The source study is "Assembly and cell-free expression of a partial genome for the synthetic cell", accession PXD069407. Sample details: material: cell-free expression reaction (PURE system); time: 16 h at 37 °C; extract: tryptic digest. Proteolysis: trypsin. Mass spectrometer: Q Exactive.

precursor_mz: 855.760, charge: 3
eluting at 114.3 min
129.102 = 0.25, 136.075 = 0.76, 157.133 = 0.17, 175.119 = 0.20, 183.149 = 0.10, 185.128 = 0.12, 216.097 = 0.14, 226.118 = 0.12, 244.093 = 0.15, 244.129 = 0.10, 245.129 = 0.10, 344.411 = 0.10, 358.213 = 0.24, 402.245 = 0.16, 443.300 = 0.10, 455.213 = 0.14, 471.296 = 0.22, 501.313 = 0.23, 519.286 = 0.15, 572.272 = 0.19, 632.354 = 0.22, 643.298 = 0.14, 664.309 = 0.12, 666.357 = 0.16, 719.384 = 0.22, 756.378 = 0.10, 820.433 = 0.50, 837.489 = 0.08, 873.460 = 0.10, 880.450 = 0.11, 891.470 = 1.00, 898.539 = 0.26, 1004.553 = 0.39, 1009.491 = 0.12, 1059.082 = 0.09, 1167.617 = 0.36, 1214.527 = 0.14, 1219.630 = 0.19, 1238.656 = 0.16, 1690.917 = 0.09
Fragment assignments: 136.075 Y immonium, 157.133 internal LA-CO, 175.119 y1, 185.128 internal LA, 216.097 a2, 244.093 b2, 402.245 y3, 501.313 y4, 572.272 b5, 632.354 y5, 643.298 b6, 719.384 y6, 820.433 y7, 873.460 y8-H2O, 891.470 y8, 1004.553 y9, 1167.617 y10, 1214.527 b12, 1238.656 y11
Assignment: NESQLALDGGDNLAYIATSMVNLR - high
PTMs: none
Elemental formula: C108H177N31O39S
Calculated mass: 2564.2541 Da
Backbone bonds with an ion: 14 of 23
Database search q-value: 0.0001
From protein: Peptide chain release factor 3 (prfC, P0A7I6)
Position in protein: 489-512
Neutral mass: 2564.258 Da
Order not shown by the fragments: N1-E2, S3-L5, L7-N12, N22-L23